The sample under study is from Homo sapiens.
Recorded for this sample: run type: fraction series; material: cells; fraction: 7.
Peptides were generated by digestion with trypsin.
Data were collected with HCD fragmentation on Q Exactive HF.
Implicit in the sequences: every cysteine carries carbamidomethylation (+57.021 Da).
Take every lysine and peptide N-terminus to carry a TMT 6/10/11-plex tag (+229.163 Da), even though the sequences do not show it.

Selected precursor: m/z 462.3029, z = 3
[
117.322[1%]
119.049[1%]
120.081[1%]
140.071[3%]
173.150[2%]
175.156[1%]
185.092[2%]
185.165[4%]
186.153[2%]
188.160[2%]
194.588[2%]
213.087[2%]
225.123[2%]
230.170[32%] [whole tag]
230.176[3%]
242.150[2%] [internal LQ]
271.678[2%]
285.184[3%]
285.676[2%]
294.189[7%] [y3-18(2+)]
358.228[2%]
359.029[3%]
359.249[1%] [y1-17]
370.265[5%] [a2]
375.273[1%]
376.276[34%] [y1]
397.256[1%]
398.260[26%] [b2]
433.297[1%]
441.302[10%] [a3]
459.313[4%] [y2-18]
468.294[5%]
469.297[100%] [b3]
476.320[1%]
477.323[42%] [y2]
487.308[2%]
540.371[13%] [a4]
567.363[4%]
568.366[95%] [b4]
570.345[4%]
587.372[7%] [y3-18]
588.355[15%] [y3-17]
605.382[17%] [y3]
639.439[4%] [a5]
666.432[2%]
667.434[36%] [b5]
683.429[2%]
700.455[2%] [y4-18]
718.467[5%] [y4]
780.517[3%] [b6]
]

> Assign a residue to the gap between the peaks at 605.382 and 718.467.
Taking the difference yields 113.085, in agreement with leucine or isoleucine (L/I), residue mass 113.084.

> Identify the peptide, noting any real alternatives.
PAAVVLQTK - 99%

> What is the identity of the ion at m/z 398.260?
You are looking at b2 at m/z 398.260, which corresponds to the first 2 residues (PA), charge 1+.

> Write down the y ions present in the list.
y1, y2, y3 and y4.